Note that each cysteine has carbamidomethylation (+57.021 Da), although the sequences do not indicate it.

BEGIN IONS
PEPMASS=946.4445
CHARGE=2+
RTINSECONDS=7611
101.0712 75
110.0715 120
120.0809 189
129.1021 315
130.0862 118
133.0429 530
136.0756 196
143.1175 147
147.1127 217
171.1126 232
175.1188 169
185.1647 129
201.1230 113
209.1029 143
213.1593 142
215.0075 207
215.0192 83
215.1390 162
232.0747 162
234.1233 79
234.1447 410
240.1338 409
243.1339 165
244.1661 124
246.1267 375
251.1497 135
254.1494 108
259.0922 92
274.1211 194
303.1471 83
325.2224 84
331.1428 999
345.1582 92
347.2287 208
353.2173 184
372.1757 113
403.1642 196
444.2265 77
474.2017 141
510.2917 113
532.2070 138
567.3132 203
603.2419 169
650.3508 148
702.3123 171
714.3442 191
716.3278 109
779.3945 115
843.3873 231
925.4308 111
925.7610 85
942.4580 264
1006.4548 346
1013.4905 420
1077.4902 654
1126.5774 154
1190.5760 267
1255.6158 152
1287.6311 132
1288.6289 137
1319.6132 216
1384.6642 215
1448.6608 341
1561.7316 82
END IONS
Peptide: VACIEEIAYEM[Oxidation]GYISK
Estimated confidence: tentative
Other possibilities: VACLEEIAYEM[Oxidation]GYISK (tentative)
Peaks accounted for (top candidate):
* 129.1021 = y1-H2O
* 130.0862 = y1-NH3
* 133.0429 = immonium C(cam)
* 136.0756 = immonium Y
* 143.1175 = a2
* 147.1127 = y1
* 171.1126 = b2
* 201.1230 = int IS
* 215.1390 = int IE-CO
* 232.0747 = int AC
* 234.1447 = y2
* 243.1339 = int IE
* 246.1267 = int CI-CO
* 259.0922 = int EE
* 274.1211 = int CI
* 303.1471 = a3
* 331.1428 = b3
* 345.1582 = int ACI
* 347.2287 = y3
* 372.1757 = int IEE
* 403.1642 = int CIE
* 444.2265 = b4
* 474.2017 = int ACIE
* 510.2917 = y4
* 532.2070 = int CIEE
* 567.3132 = y5
* 650.3508 = y6-CH4SO
* 702.3123 = b6
* 714.3442 = y6
* 779.3945 = y7-CH4SO
* 843.3873 = y7
* 942.4580 = y8-CH4SO
* 1006.4548 = y8
* 1013.4905 = y9-CH4SO
* 1077.4902 = y9
* 1126.5774 = y10-CH4SO
* 1190.5760 = y10
* 1255.6158 = y11-CH4SO
* 1319.6132 = y11
* 1384.6642 = y12-CH4SO
* 1448.6608 = y12
* 1561.7316 = y13

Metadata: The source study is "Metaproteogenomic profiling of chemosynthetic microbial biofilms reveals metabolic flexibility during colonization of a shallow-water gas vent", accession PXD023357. The sample: organism: microbial mat metagenome (Epsilon- and Gammaproteobacteria); material: filamentous microbial biofilm; setting: shallow-water marine gas vent, about 3 m depth; extract: total protein, Laemmli buffer and urea, in-gel trypsin digest; method: label-free nanoLC-MS/MS, C18, Q Exactive HF, data-dependent acquisition. The digestion used trypsin.